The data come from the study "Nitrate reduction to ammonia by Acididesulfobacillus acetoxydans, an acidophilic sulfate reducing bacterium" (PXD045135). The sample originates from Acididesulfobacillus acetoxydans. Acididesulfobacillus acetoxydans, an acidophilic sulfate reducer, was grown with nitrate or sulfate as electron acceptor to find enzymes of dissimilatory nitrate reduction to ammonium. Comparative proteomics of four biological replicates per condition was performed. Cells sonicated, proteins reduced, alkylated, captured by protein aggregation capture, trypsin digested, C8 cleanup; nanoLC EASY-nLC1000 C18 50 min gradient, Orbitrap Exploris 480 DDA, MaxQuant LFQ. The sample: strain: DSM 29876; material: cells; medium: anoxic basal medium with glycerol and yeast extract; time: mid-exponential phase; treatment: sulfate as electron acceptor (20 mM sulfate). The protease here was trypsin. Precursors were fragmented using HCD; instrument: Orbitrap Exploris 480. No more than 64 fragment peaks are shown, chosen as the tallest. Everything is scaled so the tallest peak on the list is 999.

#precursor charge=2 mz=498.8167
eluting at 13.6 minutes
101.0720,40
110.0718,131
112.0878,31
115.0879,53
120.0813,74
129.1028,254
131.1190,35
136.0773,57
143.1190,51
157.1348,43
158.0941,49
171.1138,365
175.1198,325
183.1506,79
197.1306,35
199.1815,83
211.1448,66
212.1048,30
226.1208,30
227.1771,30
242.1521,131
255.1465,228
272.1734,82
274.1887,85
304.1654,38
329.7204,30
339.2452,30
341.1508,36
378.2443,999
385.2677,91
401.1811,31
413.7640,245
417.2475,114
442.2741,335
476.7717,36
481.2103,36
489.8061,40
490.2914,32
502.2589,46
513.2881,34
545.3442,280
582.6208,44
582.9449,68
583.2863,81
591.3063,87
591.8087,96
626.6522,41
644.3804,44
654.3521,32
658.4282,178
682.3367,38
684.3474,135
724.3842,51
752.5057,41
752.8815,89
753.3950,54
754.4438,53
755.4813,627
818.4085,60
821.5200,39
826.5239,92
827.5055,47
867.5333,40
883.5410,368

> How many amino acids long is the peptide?
It has 9 residues.

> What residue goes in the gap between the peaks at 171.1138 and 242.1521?
Measured gap 71.0383 versus residue mass 71.0371: a match to alanine (A).

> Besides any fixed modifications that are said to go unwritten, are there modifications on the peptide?
No, none.

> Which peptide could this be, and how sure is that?
IGAPLKIER (confidence 99%)

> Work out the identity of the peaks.
112.09: imm R-NH3, 143.12: a2+, 158.09: y1-NH3+, 171.11: b2+, 175.12: y1+, 183.15: int. PL-CO, 211.14: int. PL, 226.12: int. GAP, 242.15: b3+, 304.17: y2+, 329.72: y5++, 378.24: y6++, 413.76: y7++, 417.25: y3+, 442.27: y8++, 489.81: precursor-H2O++, 545.34: y4+, 658.43: y5+, 755.48: y6+, 826.52: y7+, 883.54: y8+